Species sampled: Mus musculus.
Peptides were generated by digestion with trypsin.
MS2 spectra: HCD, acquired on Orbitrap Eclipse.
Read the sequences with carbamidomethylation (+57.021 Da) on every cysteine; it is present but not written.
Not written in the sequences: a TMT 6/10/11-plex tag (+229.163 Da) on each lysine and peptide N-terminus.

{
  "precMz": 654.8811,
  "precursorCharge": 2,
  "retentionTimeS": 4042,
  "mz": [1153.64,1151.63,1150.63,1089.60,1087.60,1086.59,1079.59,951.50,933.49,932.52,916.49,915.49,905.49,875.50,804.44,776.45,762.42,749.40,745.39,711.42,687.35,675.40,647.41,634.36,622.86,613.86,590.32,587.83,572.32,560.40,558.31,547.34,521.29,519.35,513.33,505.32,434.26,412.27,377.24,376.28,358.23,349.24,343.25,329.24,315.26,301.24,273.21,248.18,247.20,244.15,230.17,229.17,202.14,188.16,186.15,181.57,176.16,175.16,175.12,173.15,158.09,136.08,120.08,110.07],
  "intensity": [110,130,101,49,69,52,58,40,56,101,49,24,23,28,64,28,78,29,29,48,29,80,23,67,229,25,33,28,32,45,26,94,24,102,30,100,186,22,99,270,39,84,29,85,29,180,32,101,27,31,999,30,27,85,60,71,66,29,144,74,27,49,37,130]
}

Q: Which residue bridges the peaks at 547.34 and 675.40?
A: A gap of 128.06 fits glutamine (Q), residue mass 128.06.

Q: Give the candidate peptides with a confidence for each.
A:
  FGIQEEK 99%

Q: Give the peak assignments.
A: imm F (120.08); tag ion (230.17); a1 (349.24); y1 (376.28); b1 (377.24); b2 (434.26); y2 (505.32); a3 (519.35); b3 (547.34); y3 (634.36); a4 (647.41); b4 (675.40); y4-NH3 (745.39); y4 (762.42); a5 (776.45); b5 (804.44); y5 (875.50); a6 (905.49); y6 (932.52); b6 (933.49)